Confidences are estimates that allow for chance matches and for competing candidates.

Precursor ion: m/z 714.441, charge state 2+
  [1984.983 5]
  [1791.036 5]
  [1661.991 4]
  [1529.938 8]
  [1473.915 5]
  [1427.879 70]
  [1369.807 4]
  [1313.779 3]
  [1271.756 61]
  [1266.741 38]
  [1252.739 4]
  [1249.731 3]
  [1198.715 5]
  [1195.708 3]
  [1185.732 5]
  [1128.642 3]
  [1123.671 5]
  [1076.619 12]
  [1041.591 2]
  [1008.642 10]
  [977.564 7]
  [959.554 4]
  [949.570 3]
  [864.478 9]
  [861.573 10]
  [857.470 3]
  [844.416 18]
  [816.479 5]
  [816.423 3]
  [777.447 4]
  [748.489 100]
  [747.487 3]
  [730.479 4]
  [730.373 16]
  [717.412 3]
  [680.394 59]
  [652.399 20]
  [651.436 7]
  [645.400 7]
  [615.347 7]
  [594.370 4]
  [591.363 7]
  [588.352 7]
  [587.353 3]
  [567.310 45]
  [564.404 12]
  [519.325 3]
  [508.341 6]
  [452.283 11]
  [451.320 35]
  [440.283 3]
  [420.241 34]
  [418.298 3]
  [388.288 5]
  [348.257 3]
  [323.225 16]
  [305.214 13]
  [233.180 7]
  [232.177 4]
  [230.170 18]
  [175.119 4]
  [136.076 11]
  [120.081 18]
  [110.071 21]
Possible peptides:
1) [TMTpro]-DFLPSLK[TMTpro] | very high
Mods: a TMTpro tag on the N-terminus and a TMTpro tag on K7
Molecular formula: C55[13C]14H112N10[15N]4O17
Theoretical neutral mass: 1426.8681 Da
Matched intensity: 55%
Neutral mass: 1426.867 Da
Interpreted peaks: 120.081 -> Imm-F, 305.214 -> tag ion, 420.241 -> b1, 451.320 -> y1, 564.404 -> y2, 567.310 -> b2, 651.436 -> y3, 652.399 -> a3, 680.394 -> b3, 730.479 -> y4-H2O, 748.489 -> y4, 777.447 -> b4, 861.573 -> y5, 864.478 -> b5, 949.570 -> a6, 959.554 -> b6-H2O, 977.564 -> b6, 1008.642 -> y6, 1427.879 -> precursor

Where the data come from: Sample species: Rattus norvegicus. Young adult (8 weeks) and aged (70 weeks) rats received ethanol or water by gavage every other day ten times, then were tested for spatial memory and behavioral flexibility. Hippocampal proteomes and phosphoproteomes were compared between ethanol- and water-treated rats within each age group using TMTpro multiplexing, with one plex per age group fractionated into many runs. For digestion, trypsin was used. Which instrument? Q Exactive HF.